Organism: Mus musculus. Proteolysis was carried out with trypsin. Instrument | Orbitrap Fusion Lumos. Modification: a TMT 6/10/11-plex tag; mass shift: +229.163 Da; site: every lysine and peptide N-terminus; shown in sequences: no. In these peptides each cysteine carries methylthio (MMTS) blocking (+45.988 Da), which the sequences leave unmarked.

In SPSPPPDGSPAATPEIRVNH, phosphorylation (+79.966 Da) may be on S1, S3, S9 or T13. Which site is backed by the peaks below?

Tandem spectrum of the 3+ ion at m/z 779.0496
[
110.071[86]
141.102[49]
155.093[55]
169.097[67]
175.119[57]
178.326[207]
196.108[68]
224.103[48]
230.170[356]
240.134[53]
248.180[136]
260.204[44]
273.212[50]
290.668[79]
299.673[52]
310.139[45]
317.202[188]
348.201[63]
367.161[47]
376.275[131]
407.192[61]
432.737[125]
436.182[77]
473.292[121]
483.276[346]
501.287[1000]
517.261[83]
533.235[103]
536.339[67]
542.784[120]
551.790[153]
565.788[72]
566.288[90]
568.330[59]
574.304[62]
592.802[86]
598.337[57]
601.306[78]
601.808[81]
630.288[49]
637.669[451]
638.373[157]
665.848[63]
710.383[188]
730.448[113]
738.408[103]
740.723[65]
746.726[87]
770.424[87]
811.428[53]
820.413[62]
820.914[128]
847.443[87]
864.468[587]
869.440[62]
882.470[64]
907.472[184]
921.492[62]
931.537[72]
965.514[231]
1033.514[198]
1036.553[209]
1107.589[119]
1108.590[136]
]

Localization to S9 is in line with y(8) at 965.514, y(9) at 1036.553 and y(10) at 1107.589; localization to T13 is not. It is S9, and not S3, that fits b(3) at 501.287, b(4) at 598.337 and b(7) at 907.472. Checked against b(1) at 317.202, b(3) at 501.287 and b(7) at 907.472: S9 fits, no fit for S1. The residue carrying it is S9: SPSPPPDGS(ph)PAATPEIRVNH.

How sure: near certain, 99%
Fragment annotation: 110.071: imm(H), 141.102: PA-CO internal, 169.097: PA internal, 230.170: whole tag, 240.134: PAA internal, 310.139: PPD internal, 317.202: b(1), 367.161: PPDG internal, 407.192: PPPD internal, 432.737: y(7)^2+, 473.292: a(3), 483.276: b(3)-H2O, 501.287: b(3), 598.337: b(4), 638.373: y(5), 665.848: y(13)-H3PO4^2+, 820.413: y(16)-H3PO4^2+, 847.443: y(7)-NH3, 864.468: y(7), 907.472: b(7), 965.514: y(8), 1033.514: b(18)^2+, 1036.553: y(9), 1107.589: y(10), 1108.590: y(10) M+1